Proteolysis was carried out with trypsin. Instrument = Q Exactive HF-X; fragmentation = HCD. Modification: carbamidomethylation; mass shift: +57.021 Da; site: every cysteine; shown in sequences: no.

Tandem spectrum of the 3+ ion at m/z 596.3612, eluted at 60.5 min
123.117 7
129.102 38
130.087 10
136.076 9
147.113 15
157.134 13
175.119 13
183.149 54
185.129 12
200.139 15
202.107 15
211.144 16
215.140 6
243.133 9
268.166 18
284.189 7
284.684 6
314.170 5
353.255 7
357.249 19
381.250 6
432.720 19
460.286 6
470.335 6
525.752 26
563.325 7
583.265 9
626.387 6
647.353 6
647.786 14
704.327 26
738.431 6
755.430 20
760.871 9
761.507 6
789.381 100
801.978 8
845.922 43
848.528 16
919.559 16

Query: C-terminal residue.
K, lysine.

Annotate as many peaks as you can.
| m/z | ion |
|---|---|
| 147.11 | y1 +K |
| 357.25 | y3 +PI |
| 470.34 | y4 +L |
| 381.25 | y6(2+) +YK |
| 848.53 | y7 +S |
| 919.56 | y8 +A |
| 460.29 | y8(2+) |
| 801.98 | y14(2+) |
| 185.13 | b2 +LA |
| 626.39 | b6 |
| 755.43 | b7 +E |
| 129.10 | y1-H2O |
| 130.09 | y1-NH3 |
| 157.13 | a2 |
| 314.17 | internal EAL |
| 136.08 | imm Y |

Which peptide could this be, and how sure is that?
LAKEALEIASYKLPIK
P(correct): 99%
Could also be: n/a

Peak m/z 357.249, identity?
m/z 357.249 represents y3, namely the last 3 residues (PIK), charge 1+.

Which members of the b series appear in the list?
b2, b6 and b7.

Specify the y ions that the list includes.
y1, y3, y4, y6, y7, y8 and y14.